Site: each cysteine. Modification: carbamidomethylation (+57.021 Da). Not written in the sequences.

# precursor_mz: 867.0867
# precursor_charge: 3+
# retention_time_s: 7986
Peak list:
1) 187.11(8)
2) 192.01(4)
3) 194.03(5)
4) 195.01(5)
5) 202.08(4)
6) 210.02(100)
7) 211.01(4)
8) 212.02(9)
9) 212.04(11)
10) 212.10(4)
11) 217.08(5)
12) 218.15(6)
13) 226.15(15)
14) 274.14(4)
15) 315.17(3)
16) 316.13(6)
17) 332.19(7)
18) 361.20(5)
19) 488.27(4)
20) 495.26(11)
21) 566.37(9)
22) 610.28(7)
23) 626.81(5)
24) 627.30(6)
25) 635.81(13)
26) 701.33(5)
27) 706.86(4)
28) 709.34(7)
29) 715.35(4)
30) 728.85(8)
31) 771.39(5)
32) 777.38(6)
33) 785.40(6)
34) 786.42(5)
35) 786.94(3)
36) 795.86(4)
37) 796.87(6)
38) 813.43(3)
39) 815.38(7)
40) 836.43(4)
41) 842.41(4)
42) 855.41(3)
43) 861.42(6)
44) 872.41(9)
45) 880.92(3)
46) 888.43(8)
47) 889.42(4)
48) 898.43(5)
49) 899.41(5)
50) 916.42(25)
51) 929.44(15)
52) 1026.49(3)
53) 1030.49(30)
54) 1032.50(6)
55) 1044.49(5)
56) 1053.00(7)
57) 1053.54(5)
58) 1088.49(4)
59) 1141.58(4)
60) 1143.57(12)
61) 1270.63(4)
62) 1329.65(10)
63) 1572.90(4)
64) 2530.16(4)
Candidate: FGRPNENTPKEWLTGYVDYNAK
Reliability: 99%
Modified residues: none; Elemental formula: C118H171N31O36; Monoisotopic mass: 2598.2503 Da; Share of listed intensity explained: 52%; Measured neutral mass: 2598.238 Da; Order not shown by the fragments: F1-R3, P4-E6, P9-K10, A21-K22
Assigned peaks:
ion	m/z
internal PN	212.10
y2	218.15
internal PK	226.15
y3-NH3	315.17
internal EW	316.13
y3	332.19
b3	361.20
y4	495.26
y5	610.28
b11-H2O²⁺	626.81
b11-NH3²⁺	627.30
b11²⁺	635.81
b6	701.33
y6	709.34
b12²⁺	728.85
b13²⁺	785.40
b7	815.38
y14²⁺	842.41
b15-H2O²⁺	855.41
p-NH3³⁺	861.42
y7	872.41
a8	888.43
b8-H2O	898.43
b8-NH3	899.41
b8	916.42
y8	929.44
y9	1030.49
b18-NH3²⁺	1044.49
b18²⁺	1053.00
b10	1141.58
y10	1143.57
b11	1270.63
y11	1329.65

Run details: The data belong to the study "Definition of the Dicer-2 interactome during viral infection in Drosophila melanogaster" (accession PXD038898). This sample is of Drosophila melanogaster origin. Digestion of the proteins employed trypsin. MS instrument: Q Exactive.